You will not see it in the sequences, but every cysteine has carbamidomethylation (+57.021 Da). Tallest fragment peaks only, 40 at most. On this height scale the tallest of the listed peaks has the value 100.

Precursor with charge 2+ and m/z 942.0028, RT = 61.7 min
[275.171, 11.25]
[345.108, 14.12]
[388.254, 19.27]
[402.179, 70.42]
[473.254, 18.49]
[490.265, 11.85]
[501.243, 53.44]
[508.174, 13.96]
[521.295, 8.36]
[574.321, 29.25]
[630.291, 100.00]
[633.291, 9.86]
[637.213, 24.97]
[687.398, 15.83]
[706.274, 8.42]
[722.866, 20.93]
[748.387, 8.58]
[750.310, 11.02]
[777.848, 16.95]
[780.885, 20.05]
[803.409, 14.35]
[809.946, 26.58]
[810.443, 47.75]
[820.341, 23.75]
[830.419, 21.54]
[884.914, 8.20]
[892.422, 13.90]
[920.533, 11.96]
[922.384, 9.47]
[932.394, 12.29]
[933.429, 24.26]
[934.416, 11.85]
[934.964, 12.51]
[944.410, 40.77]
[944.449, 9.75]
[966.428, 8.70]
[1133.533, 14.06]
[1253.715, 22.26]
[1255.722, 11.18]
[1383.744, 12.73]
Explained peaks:
  275.171 y2 +QK
  388.254 y3 +I
  574.321 y5 +GE
  687.398 y6 +L
  1253.715 y11
  809.946 y14^2+ +HVE
  402.179 b3 +TYH
  501.243 b4 +V
  630.291 b5 +E
  748.387 b13^2+
  473.254 a4
  810.443 y14^2+ isotope
Candidate: TYHVEPNELLLGEIQK
Reliability: 0.99
Modified residues: none; Formula: C85H135N21O27; Intensity explained: 50%; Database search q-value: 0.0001; Precursor neutral mass: 1881.991 Da; Order not fixed by the main ion series: T1-Y2, P6-L10, G12-E13, Q15-K16

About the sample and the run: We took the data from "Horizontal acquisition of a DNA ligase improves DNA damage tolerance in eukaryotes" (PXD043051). The sample was prepared from Adineta vaga. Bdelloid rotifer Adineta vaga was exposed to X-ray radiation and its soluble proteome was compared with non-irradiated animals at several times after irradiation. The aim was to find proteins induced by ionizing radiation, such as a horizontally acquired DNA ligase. Sample conditions: material: whole animal soluble protein extract. The protease here was trypsin. Source instrument: timsTOF Pro.